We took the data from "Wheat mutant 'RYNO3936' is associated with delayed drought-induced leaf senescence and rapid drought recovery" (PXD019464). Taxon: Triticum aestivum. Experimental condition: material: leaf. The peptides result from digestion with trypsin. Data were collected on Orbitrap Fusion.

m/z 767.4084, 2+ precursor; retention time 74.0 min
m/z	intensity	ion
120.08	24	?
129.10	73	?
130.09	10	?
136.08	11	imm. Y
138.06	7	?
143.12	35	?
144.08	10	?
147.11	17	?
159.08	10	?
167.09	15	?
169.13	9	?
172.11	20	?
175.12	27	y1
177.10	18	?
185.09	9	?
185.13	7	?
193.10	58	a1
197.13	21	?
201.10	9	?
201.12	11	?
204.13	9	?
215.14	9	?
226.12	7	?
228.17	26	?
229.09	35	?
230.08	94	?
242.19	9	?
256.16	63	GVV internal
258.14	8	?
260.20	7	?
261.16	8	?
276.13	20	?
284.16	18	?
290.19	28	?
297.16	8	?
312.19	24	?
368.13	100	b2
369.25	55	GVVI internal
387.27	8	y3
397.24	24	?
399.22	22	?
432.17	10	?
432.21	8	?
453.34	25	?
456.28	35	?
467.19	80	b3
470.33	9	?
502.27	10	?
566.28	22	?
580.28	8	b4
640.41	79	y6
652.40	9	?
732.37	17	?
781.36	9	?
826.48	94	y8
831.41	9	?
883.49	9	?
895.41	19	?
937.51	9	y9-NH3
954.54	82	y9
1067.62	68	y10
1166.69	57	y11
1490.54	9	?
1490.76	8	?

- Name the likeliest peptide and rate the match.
  #1 (cam)-YM(ox)VIQGEPGVVIR, probability 0.85
#2 something else, probability 0.15

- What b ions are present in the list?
  b2, b3 and b4.

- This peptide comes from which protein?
  Profilin-1 (PRO1, P49232), residues 72 to 84 (other genes whose proteins hold it: 8).